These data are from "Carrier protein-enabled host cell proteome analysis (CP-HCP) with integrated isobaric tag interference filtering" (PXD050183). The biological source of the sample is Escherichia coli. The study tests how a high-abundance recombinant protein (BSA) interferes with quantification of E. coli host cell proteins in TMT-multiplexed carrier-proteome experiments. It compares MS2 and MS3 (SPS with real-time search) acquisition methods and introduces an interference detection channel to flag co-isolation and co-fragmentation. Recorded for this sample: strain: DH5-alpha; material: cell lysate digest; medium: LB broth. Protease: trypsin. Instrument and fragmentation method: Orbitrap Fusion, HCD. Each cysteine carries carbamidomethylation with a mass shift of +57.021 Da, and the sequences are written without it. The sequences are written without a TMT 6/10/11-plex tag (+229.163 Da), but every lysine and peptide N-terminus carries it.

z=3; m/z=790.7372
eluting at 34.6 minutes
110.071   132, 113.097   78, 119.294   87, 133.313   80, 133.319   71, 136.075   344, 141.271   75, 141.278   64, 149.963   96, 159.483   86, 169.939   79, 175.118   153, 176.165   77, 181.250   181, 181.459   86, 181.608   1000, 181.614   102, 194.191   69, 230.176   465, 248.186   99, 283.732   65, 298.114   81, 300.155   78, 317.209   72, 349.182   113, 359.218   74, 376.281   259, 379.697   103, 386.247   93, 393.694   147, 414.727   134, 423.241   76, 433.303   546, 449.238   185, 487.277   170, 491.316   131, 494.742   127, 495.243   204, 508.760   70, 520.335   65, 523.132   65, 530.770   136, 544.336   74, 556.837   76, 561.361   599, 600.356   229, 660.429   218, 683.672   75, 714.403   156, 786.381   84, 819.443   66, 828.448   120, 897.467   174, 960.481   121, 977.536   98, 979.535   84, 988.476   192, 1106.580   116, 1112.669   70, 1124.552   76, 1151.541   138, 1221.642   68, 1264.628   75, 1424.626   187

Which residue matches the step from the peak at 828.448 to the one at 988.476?
The gap comes to 160.028. The residue that fits is cysteine (C) with carbamidomethylation, residue mass 160.031.

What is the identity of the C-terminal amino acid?
Lysine, K.

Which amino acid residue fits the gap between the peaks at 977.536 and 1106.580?
The gap amounts to 129.044; the matching residue is glutamate (E) at residue mass 129.043.

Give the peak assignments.
136.08: Y immonium; 300.16: int(LEG); 359.22: b1; 376.28: y1; 433.30: y2; 487.28: b3; 544.34: y3-NH3; 561.36: y3; 600.36: b4; 660.43: y4; 714.40: b5; 828.45: b6; 960.48: a7; 977.54: y7; 988.48: b7; 1106.58: y8; 1151.54: b8; 1264.63: b9

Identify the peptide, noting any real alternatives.
EAGINNCYLEGEMVQGK (secure)

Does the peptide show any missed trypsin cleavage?
No, none.

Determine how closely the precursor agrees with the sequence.
Referenced to the computed m/z of 790.7326, the error is +5.8 ppm.

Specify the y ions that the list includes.
y1, y2, y3, y4, y7 and y8.

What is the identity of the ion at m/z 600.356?
Ion: b4. m/z: 600.356. Corresponds to the first 4 residues (EAGI), charge 1+.